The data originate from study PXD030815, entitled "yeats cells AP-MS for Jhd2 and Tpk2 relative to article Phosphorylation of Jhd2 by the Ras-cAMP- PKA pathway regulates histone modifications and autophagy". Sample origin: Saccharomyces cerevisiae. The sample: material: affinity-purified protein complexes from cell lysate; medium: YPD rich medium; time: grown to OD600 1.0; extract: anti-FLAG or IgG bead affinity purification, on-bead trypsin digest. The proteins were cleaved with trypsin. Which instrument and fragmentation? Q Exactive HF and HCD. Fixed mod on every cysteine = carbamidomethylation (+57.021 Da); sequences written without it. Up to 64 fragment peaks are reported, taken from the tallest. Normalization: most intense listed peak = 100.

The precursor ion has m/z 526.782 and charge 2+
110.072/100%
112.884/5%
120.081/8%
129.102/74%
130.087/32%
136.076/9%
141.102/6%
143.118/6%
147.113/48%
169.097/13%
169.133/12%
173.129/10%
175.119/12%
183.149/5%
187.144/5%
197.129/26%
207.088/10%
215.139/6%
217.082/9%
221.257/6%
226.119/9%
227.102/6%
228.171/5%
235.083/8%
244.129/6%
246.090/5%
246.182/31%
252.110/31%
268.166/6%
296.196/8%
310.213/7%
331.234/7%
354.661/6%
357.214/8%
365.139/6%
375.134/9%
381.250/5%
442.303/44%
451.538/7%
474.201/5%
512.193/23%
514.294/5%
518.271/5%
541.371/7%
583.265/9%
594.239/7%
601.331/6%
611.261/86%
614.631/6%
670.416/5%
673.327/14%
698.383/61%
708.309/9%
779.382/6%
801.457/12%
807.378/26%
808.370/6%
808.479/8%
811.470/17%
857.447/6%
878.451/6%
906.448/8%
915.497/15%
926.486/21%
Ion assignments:
110.072: imm(H)
129.102: y1-H2O
130.087: y1-NH3
147.113: y1
169.133: int(VP-CO)
197.129: int(VP)
228.171: y2-H2O
235.083: b2-NH3
246.090: int(NM)
246.182: y2
252.110: b2
296.196: int(VPV)
354.661: b6^2
365.139: b3-H2O
375.134: int(NME)
442.303: y4
474.201: int(NMEV)
512.193: b4
518.271: parent-NH3^2
541.371: y5
583.265: a5
594.239: b5-NH3
611.261: b5
670.416: y6
708.309: b6
779.382: a7
801.457: y7
807.378: b7
878.451: a8
906.448: b8
915.497: y8
Peptide call: HNMEVPVVK
Reliability: 0.99
Explained intensity: 68% | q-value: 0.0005 | Species: Saccharomyces cerevisiae | Precursor neutral mass: 1051.549 Da | Termini: one end was not made by the enzyme | Order not shown by the fragments: none